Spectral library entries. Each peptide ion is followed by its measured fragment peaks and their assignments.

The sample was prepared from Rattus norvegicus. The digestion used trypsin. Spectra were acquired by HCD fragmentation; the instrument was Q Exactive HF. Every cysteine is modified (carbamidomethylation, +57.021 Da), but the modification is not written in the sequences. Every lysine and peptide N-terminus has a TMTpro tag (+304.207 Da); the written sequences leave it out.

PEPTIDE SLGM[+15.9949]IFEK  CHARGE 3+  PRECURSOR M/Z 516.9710
120.081 62 immonium F
124.040 1
136.076 7
159.092 2
169.134 1
175.119 4
205.065 1 int(GM[+15.9949])
209.831 5
226.155 1
230.170 12
233.132 2
233.165 4
233.180 2
249.123 5 int(FE-CO)
277.118 3 int(FE)
281.680 4 y2-H2O 2+
304.026 3
305.214 13 tag ion
323.198 1
323.225 3
355.198 2
364.252 2 a1
365.743 11
374.236 3
376.288 3
379.740 2
388.288 3
390.304 2
391.244 1
392.246 17 b1
404.283 9
418.299 8
434.257 2
439.278 1
442.274 1
450.317 2
451.320 36 y1
477.336 3 a2
482.237 1
487.262 2
487.320 3 b2-H2O
489.373 1
499.263 2
500.247 2
505.331 12 b2
525.299 1
534.358 1 a3
544.342 2 b3-H2O
561.349 6
562.352 100 b3
579.359 1
580.363 27 y2
594.288 1
617.395 10
618.367 2
644.387 1
645.390 23 b4-CH4SO
708.383 2
709.388 40 b4
727.432 11 y3
730.478 2
758.474 3 b5-CH4SO
794.479 2 a5
822.472 4 b5
How sure: very high

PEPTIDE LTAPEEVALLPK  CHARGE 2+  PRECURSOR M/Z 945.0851
120.081 19
136.076 5
167.082 4
175.119 13
181.097 8
183.149 9 int(LP-CO)
211.108 4
211.144 9 int(LP)
212.103 10
227.103 9 int(PE)
228.135 5
230.170 41
233.180 11
238.119 13
248.194 5
304.022 25
304.034 9
305.214 50 tag ion
323.226 5
356.145 17 int(PEE)
362.236 5
376.252 6
376.287 4
387.271 5
388.288 19
390.304 26 a1
404.283 7
418.299 48 b1
428.236 8
451.320 53 y1
455.213 8 int(PEEV)
475.320 7
479.269 6
501.336 7 b2-H2O
505.330 7
506.262 5
507.265 10
517.367 6
519.346 39 b2
522.357 5
526.252 9 int(PEEVA)
542.292 13
548.373 100 y2
552.367 4
562.389 7 a3
564.404 5
572.373 9 b3-H2O
590.384 45 b3
604.363 5
618.415 5
621.427 6
639.335 6 int(PEEVAL)
661.456 9 y3
680.359 10
758.473 5
816.477 5 b5
863.498 5
927.557 6
940.449 5
941.452 6
1044.591 9 b7
1115.626 10 b8
1116.631 14
1229.714 8
How sure: very high